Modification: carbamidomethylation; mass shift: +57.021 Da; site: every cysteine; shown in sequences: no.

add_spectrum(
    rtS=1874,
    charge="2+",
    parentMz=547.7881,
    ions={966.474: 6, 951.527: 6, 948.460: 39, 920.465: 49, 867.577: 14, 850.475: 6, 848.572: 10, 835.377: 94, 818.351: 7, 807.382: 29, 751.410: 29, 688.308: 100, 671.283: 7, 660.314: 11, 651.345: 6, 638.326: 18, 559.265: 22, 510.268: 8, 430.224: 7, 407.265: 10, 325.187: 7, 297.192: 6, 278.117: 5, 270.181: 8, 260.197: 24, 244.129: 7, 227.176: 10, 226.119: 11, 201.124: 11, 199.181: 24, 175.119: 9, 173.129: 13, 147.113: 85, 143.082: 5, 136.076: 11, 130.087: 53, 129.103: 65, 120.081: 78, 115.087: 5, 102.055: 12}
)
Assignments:
imm(E): 102.055
imm(F): 120.081
y1-H2O: 129.103
y1-NH3: 130.087
y1: 147.113
y2: 260.197
y3: 407.265
b3: 430.224
b4: 559.265
a5: 660.314
b5-NH3: 671.283
b5: 688.308
a6: 807.382
b6-NH3: 818.351
b6: 835.377
a7: 920.465
b7: 948.460
Best hit: RCLEEFLK - firm
Mods: only the fixed ones | Elemental formula: C48H79N13O14S | Calculated monoisotopic mass: 1093.5590 Da | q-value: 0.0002 | Protein match: Calcyphosin-like protein (LOC116299150, A0A6P8ICR7) | Residues the ladder does not order: R1-L3

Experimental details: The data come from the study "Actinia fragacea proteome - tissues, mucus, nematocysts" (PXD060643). The sample analysed here came from Actinia fragacea. Sample details: extract: SDT buffer protein extract, trypsin digest. Protease for the digest: trypsin. For these measurements the instrument was Q Exactive HF and fragmentation was done by HCD.